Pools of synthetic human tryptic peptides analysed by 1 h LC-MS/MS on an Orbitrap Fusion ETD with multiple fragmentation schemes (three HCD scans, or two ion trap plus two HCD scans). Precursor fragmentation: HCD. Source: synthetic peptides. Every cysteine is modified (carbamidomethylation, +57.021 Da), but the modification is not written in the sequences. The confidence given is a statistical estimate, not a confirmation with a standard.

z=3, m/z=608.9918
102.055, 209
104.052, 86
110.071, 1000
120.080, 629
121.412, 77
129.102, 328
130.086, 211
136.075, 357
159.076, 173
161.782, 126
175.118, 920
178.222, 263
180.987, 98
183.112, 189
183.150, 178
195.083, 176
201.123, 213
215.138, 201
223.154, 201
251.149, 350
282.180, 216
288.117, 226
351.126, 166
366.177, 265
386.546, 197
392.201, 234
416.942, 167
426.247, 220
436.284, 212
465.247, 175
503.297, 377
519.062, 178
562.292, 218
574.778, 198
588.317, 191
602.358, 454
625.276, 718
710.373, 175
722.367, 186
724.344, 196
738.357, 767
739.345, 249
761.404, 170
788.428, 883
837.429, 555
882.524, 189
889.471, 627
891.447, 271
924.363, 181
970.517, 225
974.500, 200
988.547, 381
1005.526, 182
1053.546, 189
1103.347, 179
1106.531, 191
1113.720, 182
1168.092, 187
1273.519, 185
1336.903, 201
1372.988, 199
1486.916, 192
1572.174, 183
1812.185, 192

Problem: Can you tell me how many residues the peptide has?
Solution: Residues: 16.

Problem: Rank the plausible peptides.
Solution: LHDVCLVVTGEVTNLR - 99%

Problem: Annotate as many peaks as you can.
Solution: 102.055 immonium E; 110.071 immonium H; 159.076 int. TG; 175.118 y1; 183.112 int. VT-H2O; 201.123 int. VT; 223.154 a2; 251.149 b2; 288.117 int. TGE; 366.177 b3; 465.247 b4; 503.297 y4; 602.358 y5; 625.276 b5; 738.357 b6; 788.428 y7; 837.429 b7; 889.471 y8; 970.517 y9-H2O; 988.547 y9

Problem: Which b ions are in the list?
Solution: b2, b3, b4, b5, b6 and b7.

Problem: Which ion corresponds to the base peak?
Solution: At m/z 110.071 the ion is immonium H, which denotes the immonium ion of histidine.

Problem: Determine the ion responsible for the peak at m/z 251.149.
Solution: The identity of the m/z 251.149 peak is b2: the first 2 residues (LH), charge 1+.